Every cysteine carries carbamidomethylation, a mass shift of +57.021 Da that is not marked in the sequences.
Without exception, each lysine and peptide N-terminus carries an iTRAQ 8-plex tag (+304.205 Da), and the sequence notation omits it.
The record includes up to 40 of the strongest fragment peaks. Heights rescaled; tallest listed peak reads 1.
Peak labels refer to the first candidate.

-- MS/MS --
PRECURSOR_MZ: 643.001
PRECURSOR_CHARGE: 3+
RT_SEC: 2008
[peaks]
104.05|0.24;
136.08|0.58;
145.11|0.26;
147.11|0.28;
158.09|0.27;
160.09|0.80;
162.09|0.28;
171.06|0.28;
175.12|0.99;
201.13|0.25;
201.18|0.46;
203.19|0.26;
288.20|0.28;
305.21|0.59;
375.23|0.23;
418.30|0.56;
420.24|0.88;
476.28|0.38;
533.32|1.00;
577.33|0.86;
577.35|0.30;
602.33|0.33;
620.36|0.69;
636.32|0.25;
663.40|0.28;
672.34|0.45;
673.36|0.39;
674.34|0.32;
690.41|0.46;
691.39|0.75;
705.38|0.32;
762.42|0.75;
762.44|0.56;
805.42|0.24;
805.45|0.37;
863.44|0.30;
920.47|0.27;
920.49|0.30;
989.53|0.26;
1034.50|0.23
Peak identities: {"175.12": "y1+", "288.20": "y2+", "375.23": "y3+", "476.28": "y4+", "577.33": "y5+", "690.41": "y6+", "920.47": "y8+", "1034.50": "y9+", "418.30": "b1+", "533.32": "b2+", "620.36": "b3+", "691.39": "b4+", "762.44": "b5+", "104.05": "imm. M", "305.21": "intact tag"}
What it could be: {"IDSAAMNDDITTSLR": "90%"}
Modified residues: only the fixed ones
Elemental formula: C72[13C]7H135N22[15N]O30S
Calculated monoisotopic mass: 1925.9671 Da
Intensity explained: 46%
Backbone bonds with an ion: 13 of 14
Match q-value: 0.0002
Protein match: Exosome complex exonuclease RRP44 (Dis3, Q9CSH3)
Position in protein: 597-611
Protein's organism: Mus musculus
Neutral mass: 1925.981 Da
Residues the ladder does not order: none

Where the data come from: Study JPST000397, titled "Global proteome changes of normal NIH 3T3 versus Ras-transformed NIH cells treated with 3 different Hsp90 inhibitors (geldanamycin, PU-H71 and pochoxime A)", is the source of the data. The sample is from Mus musculus. Peptides were produced with trypsin as the protease. MS instrument: TripleTOF 5600.